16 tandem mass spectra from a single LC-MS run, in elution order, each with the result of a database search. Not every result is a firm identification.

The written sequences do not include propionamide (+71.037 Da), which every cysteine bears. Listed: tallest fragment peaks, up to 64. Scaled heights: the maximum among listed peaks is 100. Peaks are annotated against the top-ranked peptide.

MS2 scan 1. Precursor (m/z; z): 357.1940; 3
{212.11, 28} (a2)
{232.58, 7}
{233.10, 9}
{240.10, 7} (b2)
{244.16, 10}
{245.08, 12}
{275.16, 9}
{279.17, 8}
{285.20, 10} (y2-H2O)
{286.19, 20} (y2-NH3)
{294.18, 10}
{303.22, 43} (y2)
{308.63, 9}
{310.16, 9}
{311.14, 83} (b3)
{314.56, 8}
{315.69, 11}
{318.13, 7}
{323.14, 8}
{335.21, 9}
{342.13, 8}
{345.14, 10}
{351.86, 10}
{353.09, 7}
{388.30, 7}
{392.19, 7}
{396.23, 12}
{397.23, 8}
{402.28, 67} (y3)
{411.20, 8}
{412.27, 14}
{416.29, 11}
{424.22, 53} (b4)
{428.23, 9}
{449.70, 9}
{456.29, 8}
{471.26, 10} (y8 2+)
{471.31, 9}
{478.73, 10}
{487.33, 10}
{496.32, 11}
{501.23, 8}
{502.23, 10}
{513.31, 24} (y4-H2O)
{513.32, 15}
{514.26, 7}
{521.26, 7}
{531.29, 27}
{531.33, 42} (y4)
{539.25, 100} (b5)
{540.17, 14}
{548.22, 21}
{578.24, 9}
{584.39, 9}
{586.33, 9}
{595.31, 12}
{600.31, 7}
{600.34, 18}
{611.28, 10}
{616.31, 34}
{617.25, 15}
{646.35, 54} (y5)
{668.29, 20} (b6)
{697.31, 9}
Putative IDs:
#1 QE(-h2o)AIDEVKR (85%)

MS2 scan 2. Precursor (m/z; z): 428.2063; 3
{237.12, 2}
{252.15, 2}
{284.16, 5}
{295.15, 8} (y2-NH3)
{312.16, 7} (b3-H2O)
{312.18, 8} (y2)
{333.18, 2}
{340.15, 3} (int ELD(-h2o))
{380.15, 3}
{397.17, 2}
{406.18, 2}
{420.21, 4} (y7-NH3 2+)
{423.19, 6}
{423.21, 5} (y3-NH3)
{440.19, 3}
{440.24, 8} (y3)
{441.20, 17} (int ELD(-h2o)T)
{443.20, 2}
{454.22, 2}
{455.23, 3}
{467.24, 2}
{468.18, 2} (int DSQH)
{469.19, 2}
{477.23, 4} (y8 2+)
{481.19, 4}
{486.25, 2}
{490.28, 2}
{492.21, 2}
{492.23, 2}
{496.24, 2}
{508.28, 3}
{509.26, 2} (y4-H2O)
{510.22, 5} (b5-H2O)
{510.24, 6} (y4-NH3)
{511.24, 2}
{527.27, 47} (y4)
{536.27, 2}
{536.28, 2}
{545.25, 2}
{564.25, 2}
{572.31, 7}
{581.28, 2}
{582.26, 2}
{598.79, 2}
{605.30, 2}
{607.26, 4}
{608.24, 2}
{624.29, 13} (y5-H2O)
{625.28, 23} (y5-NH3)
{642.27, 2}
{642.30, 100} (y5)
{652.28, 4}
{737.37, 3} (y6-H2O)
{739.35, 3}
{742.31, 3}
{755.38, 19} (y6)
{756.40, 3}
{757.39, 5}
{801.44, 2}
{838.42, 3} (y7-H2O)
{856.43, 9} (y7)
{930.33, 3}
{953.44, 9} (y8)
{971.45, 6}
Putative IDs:
#1 SELD(-h2o)TIDSQHR (55%)
#2 SELDT(-h2o)IDSQHR (15%)
#3 S(-h2o)ELDTIDSQHR (10%)
#4 SE(-h2o)LDTIDSQHR (10%)
The doubt is over which residue is modified.

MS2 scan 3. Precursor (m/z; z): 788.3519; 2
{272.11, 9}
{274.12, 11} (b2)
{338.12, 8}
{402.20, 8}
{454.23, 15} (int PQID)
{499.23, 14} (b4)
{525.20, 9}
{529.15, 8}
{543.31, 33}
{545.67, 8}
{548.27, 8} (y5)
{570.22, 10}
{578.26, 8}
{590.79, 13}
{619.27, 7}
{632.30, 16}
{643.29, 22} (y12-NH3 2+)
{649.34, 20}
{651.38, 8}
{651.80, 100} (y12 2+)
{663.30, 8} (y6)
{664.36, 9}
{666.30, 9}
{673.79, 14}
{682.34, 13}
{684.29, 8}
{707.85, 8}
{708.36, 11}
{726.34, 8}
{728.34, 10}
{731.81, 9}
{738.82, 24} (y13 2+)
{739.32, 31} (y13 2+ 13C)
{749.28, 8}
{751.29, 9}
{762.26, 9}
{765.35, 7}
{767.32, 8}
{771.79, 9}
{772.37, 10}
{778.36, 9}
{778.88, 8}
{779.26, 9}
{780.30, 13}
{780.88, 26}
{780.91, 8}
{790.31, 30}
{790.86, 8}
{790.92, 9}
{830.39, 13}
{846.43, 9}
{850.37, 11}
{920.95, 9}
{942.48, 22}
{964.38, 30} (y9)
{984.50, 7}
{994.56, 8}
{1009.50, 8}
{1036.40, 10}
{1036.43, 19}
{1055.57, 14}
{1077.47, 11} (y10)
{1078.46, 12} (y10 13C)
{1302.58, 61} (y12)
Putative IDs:
#1 VCPQIDADN(deam)ATDNK (75%)
#2 VCPQIDADNATDN(deam)K (5%)
The doubt is over which residue is modified.

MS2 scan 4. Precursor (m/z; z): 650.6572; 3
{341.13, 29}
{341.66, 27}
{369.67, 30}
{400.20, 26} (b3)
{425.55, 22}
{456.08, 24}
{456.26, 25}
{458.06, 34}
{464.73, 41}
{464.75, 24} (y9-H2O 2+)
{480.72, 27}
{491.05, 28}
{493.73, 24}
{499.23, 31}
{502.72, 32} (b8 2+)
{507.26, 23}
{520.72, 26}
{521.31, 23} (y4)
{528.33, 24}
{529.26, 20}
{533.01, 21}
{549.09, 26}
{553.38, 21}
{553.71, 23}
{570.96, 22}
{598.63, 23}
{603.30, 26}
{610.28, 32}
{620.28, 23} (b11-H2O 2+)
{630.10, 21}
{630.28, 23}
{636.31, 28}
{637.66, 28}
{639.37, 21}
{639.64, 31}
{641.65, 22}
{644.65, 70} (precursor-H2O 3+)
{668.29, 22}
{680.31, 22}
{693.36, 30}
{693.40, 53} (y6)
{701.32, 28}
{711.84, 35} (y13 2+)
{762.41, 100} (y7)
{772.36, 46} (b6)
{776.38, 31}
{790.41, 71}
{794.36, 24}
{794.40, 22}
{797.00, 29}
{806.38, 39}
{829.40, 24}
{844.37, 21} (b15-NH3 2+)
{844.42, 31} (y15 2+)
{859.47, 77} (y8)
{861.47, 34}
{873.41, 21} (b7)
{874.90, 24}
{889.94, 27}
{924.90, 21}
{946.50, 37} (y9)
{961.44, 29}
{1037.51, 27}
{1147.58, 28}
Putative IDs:
#1 YVHKDETMSPS(-h2o)TAFQVK (75%)
#2 YVHKDETMSPST(-h2o)AFQVK (15%)
The doubt is over which residue is modified.

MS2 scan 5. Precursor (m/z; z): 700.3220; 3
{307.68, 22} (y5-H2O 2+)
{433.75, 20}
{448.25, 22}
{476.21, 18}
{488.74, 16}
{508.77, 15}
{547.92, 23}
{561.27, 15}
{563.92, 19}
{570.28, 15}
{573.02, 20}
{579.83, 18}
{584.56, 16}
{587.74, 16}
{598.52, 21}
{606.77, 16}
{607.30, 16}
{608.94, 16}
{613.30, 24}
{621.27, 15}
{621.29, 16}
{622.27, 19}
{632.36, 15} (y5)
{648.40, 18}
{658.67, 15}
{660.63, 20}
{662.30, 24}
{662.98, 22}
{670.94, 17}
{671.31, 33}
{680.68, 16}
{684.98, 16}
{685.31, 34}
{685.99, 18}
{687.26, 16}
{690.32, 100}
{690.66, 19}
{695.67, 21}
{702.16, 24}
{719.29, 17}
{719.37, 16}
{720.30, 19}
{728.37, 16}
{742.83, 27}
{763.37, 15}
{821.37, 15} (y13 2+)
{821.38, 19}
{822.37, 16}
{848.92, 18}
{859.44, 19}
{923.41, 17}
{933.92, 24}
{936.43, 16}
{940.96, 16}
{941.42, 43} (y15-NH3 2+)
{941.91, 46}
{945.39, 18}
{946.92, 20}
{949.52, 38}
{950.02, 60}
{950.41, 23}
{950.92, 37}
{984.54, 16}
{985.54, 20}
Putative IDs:
#1 SIQEIQELDKDDESLRK with an iron(III) ion in place of three protons (+52.911 Da); the site is not settled (40%)

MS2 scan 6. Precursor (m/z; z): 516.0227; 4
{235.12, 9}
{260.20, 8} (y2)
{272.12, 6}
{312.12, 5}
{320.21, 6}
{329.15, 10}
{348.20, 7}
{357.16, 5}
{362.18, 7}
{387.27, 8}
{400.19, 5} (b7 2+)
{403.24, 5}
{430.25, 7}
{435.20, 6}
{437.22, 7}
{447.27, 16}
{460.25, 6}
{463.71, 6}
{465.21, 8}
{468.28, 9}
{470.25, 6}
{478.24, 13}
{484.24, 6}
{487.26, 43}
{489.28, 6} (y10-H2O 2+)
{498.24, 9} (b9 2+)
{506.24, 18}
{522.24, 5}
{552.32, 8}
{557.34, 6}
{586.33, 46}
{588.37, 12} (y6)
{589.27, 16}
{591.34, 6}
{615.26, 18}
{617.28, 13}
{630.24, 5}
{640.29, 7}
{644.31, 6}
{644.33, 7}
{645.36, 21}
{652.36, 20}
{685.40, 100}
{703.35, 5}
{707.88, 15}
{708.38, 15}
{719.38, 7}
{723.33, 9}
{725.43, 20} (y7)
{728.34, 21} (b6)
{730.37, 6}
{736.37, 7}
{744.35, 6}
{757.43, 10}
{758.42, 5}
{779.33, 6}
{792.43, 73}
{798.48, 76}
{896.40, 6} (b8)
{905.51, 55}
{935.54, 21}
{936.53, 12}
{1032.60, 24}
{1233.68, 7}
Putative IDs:
#1 IMRPDDAN(-nh3)VAGNVHGGTILK (35%)

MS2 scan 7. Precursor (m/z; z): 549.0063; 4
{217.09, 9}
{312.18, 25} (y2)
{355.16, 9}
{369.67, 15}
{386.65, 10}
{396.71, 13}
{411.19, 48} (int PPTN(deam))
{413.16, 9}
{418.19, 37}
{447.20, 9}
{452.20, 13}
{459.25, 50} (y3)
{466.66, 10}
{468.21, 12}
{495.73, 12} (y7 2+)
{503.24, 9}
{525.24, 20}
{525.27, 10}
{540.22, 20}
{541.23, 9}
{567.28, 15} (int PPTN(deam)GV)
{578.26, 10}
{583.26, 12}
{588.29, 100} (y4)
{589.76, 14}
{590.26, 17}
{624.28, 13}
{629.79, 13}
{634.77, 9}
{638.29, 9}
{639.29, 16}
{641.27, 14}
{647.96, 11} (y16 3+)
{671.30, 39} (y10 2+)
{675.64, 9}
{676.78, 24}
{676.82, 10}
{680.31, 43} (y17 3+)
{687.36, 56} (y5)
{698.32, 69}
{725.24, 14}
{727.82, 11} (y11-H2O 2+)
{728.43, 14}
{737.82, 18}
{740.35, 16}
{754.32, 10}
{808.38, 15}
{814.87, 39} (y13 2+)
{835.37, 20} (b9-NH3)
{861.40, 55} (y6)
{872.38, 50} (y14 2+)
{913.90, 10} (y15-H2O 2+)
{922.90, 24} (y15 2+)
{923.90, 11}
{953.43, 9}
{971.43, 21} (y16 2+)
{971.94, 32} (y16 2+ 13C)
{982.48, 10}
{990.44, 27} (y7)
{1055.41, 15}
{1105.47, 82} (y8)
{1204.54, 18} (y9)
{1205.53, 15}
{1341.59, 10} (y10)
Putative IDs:
#1 GPPPTN(deam)GVMHVDECVEFHR (98%)

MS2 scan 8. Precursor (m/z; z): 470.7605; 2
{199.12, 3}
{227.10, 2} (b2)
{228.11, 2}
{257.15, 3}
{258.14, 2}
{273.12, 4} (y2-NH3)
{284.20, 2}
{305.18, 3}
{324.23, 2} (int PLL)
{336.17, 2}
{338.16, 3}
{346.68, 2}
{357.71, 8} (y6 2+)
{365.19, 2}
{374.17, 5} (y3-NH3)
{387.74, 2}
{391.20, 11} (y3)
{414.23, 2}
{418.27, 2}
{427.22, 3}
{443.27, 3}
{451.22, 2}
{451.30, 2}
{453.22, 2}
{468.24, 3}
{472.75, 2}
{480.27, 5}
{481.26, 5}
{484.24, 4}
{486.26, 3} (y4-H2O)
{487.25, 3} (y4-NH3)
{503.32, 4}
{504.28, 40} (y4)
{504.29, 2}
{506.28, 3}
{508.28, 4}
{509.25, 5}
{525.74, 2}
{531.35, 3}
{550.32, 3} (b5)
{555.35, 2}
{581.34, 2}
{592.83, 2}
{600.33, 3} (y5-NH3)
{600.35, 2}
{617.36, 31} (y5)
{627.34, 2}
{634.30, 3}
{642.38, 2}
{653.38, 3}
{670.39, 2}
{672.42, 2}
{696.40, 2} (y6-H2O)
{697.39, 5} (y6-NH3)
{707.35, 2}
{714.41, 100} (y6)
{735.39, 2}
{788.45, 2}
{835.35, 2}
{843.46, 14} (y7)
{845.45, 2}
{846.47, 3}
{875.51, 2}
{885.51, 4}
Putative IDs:
#1 PEPLLTDR (99%)

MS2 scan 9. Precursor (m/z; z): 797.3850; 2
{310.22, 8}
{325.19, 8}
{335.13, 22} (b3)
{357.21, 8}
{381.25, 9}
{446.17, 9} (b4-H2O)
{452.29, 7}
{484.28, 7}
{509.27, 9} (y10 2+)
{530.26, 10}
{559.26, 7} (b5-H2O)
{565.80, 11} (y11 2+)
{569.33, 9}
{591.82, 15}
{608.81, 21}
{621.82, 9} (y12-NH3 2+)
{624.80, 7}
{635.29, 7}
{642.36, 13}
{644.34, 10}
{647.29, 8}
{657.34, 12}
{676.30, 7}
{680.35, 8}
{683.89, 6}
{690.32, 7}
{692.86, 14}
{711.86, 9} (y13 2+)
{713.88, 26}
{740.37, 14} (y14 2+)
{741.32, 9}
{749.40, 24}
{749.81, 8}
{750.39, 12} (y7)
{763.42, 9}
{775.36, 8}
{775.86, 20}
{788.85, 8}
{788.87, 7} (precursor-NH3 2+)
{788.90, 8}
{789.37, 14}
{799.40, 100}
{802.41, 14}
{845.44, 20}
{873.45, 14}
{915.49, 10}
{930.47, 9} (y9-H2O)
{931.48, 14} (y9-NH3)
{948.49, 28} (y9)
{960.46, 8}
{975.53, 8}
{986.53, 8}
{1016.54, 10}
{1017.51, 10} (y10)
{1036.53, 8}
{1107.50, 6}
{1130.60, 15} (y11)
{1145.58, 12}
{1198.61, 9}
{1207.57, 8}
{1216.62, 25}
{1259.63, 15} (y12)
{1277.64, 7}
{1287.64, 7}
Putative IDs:
#1 NGYELS(-h2o)PTAAANFTR (85%)

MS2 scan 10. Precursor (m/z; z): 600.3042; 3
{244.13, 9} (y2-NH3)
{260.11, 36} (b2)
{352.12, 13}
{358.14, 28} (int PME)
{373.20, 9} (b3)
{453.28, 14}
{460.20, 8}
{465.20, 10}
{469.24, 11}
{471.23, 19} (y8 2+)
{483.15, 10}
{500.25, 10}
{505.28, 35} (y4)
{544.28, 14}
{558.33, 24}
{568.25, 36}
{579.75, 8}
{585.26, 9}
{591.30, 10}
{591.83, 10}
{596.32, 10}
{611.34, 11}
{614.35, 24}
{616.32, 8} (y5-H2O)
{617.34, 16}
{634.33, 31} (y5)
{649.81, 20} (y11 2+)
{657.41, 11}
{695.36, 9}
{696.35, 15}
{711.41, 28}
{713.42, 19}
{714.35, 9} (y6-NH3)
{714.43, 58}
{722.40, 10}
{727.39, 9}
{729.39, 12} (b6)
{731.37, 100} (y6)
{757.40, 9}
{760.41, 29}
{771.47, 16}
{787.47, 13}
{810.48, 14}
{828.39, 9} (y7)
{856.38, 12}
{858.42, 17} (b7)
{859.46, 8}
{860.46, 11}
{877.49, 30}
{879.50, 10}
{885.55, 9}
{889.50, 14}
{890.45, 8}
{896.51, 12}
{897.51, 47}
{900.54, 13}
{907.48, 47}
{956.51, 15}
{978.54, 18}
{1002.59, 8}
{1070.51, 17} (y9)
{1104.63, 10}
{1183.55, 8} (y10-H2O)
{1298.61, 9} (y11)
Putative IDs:
#1 MQLKPMEIN(-nh3)PEMLNK (75%)

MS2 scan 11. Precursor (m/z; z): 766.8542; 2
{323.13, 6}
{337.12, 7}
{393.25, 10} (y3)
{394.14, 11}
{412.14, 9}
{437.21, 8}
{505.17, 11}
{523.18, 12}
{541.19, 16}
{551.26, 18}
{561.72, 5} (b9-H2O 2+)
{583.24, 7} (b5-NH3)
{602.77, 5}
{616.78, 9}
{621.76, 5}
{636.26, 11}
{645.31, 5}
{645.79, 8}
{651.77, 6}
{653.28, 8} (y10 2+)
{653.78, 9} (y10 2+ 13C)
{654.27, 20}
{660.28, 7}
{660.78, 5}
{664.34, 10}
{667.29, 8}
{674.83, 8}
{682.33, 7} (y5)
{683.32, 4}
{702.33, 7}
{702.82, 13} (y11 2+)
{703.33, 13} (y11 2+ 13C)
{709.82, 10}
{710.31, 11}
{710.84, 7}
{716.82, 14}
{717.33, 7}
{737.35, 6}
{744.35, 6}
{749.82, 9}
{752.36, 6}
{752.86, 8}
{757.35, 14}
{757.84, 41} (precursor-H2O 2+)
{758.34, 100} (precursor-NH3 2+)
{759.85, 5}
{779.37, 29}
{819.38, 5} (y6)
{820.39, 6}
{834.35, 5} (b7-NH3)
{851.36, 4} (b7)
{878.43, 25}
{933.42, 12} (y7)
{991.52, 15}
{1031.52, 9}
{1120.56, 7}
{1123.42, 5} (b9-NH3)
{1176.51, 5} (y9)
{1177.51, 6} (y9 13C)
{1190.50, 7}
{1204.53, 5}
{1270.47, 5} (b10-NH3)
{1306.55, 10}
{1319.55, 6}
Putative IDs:
#1 QVENENHCDFVK (90%)

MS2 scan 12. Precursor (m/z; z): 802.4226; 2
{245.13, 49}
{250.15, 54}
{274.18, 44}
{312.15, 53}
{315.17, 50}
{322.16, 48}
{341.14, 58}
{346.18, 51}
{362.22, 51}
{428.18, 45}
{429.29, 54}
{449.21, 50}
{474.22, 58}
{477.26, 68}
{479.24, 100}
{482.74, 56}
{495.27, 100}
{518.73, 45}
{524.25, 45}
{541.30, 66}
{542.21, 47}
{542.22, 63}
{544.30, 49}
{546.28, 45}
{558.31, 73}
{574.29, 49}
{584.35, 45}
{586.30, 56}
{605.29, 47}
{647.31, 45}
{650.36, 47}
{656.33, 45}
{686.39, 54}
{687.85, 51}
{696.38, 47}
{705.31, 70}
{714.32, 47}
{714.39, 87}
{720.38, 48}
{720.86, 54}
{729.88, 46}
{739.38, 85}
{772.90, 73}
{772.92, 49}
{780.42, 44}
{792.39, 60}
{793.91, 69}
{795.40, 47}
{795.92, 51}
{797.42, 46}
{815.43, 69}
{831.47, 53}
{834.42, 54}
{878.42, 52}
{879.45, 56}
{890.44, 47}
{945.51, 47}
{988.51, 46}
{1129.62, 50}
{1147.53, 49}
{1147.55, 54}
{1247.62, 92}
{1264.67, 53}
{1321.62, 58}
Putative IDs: not identified

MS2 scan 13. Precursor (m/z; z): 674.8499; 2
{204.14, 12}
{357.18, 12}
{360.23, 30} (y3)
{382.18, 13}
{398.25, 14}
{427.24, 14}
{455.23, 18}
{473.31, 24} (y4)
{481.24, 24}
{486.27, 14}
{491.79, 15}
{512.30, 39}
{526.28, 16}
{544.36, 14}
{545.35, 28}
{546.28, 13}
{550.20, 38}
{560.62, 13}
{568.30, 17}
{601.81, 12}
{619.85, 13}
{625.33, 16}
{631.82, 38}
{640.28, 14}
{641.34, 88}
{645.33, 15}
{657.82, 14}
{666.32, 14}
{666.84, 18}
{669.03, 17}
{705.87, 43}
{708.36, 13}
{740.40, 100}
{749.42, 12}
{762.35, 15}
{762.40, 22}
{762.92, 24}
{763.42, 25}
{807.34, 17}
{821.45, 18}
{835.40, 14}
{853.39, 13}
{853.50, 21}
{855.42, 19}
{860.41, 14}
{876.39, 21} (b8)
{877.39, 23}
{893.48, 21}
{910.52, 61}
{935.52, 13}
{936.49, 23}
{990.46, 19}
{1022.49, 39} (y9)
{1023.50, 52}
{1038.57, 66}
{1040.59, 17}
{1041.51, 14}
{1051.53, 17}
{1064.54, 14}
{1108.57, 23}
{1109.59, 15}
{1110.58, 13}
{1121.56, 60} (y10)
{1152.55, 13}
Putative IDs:
#1 NLVDS(-h2o)YMAIVNK (20%)
#2 NLVD(-h2o)SYMAIVNK (20%)
The doubt is over which residue is modified.

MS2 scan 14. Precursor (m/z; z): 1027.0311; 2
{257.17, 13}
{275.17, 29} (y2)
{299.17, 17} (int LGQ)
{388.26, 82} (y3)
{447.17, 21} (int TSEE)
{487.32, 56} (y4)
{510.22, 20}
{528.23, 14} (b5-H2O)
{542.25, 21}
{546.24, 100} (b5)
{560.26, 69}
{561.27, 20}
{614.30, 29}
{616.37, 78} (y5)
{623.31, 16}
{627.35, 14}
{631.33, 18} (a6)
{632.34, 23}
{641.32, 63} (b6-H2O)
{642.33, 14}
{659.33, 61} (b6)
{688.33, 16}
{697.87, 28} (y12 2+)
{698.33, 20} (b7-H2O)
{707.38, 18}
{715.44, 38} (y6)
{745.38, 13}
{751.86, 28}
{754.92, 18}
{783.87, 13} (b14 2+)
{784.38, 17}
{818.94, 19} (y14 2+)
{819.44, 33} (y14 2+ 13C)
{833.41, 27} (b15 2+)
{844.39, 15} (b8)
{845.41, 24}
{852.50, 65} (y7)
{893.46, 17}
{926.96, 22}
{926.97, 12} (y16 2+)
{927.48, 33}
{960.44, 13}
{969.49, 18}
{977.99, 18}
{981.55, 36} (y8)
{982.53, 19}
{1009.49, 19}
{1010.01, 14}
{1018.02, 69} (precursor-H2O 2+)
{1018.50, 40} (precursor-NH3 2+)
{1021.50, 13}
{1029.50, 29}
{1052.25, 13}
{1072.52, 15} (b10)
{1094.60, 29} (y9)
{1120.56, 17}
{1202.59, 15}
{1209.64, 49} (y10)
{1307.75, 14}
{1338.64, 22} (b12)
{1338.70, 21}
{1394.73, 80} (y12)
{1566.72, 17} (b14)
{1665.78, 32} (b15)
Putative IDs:
#1 VTSEELGQDLEHVEVLQK (99%)

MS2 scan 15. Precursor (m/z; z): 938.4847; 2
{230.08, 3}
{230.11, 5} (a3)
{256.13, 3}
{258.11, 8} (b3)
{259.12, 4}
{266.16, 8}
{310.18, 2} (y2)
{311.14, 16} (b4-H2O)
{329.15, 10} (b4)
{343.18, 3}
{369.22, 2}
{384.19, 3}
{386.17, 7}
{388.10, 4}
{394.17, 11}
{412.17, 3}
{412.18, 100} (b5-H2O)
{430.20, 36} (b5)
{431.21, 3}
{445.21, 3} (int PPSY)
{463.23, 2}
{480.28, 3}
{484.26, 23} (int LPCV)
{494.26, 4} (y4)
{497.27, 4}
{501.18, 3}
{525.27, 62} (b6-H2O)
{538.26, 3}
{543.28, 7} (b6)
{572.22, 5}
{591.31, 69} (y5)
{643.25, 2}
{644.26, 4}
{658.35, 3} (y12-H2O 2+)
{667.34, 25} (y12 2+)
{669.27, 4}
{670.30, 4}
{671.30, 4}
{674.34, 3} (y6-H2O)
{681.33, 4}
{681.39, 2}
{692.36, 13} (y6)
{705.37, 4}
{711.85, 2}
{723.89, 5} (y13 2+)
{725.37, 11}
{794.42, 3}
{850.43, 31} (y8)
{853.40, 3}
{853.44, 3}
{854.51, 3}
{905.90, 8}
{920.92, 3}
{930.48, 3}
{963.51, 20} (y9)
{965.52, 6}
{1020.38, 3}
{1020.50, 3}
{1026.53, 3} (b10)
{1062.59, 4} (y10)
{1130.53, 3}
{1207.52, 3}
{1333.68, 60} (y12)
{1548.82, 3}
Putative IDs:
#1 (fo)-GATATLPCVLGTTPPSYK (85%)

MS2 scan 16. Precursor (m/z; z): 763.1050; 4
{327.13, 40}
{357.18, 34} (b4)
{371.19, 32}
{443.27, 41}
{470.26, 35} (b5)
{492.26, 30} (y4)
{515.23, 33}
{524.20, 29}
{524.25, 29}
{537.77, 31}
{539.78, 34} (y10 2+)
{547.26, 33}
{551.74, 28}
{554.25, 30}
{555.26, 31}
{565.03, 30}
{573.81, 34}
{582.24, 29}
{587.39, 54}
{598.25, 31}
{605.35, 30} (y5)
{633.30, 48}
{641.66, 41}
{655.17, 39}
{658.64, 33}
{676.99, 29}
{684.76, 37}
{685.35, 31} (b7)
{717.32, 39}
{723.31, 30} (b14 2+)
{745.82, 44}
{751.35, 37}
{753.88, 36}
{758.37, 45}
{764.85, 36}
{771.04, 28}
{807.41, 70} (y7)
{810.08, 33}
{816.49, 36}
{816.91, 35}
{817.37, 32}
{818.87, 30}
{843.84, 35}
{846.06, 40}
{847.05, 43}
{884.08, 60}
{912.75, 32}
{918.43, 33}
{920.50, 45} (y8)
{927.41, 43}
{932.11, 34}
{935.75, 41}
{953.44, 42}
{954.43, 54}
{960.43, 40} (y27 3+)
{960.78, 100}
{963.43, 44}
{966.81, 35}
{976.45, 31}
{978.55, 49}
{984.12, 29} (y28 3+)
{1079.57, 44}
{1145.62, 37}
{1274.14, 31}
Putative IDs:
#1 VADALTNAVAHVDDMPNALSALSDLHAHK plus an iron(III) ion in place of three protons (+52.911 Da), site not determined (40%)

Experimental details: The sample material stems from Homo sapiens. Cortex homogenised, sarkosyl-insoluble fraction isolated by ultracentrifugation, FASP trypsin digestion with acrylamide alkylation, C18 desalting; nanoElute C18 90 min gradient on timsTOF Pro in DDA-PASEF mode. Enzyme: trypsin. Spectra were acquired on timsTOF Pro.